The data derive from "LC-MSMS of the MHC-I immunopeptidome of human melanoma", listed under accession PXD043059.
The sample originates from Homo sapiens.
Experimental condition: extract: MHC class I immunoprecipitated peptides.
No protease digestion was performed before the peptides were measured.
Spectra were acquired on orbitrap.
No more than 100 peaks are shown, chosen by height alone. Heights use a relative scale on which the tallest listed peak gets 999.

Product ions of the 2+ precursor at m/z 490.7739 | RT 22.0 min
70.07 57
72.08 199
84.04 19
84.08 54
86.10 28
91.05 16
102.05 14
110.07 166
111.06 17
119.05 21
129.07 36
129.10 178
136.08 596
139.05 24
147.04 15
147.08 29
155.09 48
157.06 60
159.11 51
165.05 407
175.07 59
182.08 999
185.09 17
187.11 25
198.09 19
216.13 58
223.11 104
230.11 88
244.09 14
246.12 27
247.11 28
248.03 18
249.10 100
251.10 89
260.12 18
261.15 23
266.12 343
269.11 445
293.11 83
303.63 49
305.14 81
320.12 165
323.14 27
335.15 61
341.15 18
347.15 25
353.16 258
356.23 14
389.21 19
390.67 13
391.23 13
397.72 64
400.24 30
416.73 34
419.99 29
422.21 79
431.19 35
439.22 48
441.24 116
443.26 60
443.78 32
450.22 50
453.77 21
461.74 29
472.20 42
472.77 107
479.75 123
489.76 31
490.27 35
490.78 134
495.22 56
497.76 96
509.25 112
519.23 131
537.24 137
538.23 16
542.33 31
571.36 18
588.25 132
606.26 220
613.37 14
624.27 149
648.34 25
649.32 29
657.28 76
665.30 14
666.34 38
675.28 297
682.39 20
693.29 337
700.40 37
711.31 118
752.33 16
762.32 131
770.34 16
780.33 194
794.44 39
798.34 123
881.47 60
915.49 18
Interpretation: VSKQVKEY [99%]
Modifications: none | Chemical formula: C44H73N11O14 | Share of listed intensity explained: 30% | Bonds covered: 6 of 7 | Order not shown by the fragments: K6-E7
Peak annotations: 72.08 is immonium V, 84.04 is immonium E-H2O, 84.08 is immonium K-NH3, 102.05 is immonium E, 136.08 is immonium Y, 159.11 is a2+, 182.08 is y1+, 187.11 is b2+, 293.11 is y2-H2O+, 356.23 is int(KQV), 389.21 is y6-NH3++, 391.23 is b7-H2O++, 397.72 is y6++, 400.24 is b7++, 439.22 is y3+, 441.24 is y7++, 443.26 is b4+, 490.78 is parent++, 542.33 is b5+, 648.34 is y5-H2O+, 649.32 is y5-NH3+, 666.34 is y5+, 794.44 is y6+, 881.47 is y7+
Another precursor seems to contribute: HQSPSSSSY, charge 2, m/z 490.21; its peaks: 266.12 is b2+, 269.11 is y2+, 353.16 is b3+, 537.24 is b5+, 624.27 is b6+, 711.31 is b7+, 798.34 is b8+